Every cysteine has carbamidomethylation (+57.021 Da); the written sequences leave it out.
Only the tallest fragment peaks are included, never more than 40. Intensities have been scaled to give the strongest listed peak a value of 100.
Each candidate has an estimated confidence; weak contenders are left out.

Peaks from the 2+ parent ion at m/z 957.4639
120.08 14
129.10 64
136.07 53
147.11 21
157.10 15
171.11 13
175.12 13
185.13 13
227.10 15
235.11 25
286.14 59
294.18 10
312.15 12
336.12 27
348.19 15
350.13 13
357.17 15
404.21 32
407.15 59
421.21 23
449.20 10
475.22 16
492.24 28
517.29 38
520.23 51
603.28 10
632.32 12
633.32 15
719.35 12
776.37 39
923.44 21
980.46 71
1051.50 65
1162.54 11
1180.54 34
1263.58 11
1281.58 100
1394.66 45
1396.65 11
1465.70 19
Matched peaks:
y13+: 1281.58
y10+: 980.46
y11+: 1051.50
y1-H2O+: 129.10
b3+: 286.14
internal-GDYA: 407.15
Y immonium: 136.07
b5+: 520.23
y14+: 1394.66
y8+: 776.37
y5+: 517.29
y12+: 1180.54
y4+: 404.21
a5+: 492.24
internal-GDY: 336.12
internal-YA: 235.11
a4+: 421.21
y1+: 147.11
y9+: 923.44
y15+: 1465.70
internal-YAI: 348.19
b6+: 633.32
internal-DLGA: 357.17
F immonium: 120.08
b2+: 171.11
internal-AI: 185.13
internal-DYA: 350.13
y6+: 632.32
y7+: 719.35
y12-H2O+: 1162.54
y13-H2O+: 1263.58
b4+: 449.20
First choice: LGDYAITEAGFGSDLGAEK, firm
Modified residues: none
Formula: C84H128N20O31
Monoisotopic mass: 1912.9054 Da
Precursor mass error: +4.1 ppm
Matched intensity: 91%
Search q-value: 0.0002
Neutral mass: 1912.913 Da
Order taken from the database: L1-G2, G16-E18

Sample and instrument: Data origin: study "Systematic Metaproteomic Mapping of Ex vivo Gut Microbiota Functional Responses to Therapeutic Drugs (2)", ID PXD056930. Recorded for this sample: organism: human gut metagenome; material: feces (ex vivo cultured gut microbiota). The digest was prepared with trypsin. Which instrument and fragmentation? Orbitrap Exploris 480 and HCD.